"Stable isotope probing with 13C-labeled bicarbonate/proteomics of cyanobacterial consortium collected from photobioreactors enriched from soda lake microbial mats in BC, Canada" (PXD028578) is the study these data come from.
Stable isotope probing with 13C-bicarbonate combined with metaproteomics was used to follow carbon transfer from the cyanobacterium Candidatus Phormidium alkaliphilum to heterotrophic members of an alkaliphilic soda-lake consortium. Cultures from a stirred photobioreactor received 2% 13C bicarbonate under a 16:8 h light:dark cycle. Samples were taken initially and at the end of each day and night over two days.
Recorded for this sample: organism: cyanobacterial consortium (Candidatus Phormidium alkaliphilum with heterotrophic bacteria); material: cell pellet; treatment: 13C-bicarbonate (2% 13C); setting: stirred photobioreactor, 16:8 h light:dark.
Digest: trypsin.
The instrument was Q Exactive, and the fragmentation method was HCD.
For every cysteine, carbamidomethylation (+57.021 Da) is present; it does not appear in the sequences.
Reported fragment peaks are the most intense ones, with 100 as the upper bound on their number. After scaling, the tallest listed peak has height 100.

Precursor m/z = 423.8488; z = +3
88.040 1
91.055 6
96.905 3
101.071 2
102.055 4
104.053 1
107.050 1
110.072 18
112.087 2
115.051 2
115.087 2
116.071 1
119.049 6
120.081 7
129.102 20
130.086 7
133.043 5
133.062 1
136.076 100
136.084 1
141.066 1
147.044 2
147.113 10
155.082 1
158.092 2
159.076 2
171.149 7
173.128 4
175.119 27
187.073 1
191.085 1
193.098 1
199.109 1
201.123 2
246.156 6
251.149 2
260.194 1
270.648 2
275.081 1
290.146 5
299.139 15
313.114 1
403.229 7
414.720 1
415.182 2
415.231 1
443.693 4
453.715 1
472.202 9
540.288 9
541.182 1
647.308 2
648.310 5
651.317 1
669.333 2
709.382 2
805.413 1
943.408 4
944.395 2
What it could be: none found
Precursor neutral mass: 1268.525 Da